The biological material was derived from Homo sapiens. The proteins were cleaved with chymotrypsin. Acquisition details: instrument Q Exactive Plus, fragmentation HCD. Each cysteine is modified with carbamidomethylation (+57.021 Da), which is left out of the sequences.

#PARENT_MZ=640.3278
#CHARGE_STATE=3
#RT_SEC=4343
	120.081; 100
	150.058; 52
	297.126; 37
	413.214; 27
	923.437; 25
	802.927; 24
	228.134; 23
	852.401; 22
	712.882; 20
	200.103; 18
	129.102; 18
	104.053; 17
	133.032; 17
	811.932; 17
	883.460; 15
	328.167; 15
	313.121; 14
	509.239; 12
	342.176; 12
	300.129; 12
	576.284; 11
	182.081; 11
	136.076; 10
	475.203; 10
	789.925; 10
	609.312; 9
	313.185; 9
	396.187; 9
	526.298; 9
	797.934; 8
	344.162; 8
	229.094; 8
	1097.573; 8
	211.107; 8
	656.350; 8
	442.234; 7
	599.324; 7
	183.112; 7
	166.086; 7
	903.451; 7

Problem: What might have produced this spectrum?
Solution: INNAIKNDLASRNPTFM
P(correct): 99%

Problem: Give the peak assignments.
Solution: [(104.053, "M immonium"), (120.081, "F immonium"), (150.058, "y1"), (211.107, "b2-NH3"), (228.134, "b2"), (229.094, "internal NN"), (297.126, "y2"), (300.129, "internal NNA"), (342.176, "b3"), (396.187, "b4-NH3"), (413.214, "b4"), (442.234, "b8^2"), (526.298, "b5"), (712.882, "b13^2"), (802.927, "b15-H2O^2"), (811.932, "b15^2"), (852.401, "y7"), (883.460, "b8"), (903.451, "y16^2"), (923.437, "y8")]

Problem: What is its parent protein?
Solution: AP-2 complex subunit alpha-1 (AP2A1, O95782), residues 112 to 128 (not unique: other genes encoding it, 1).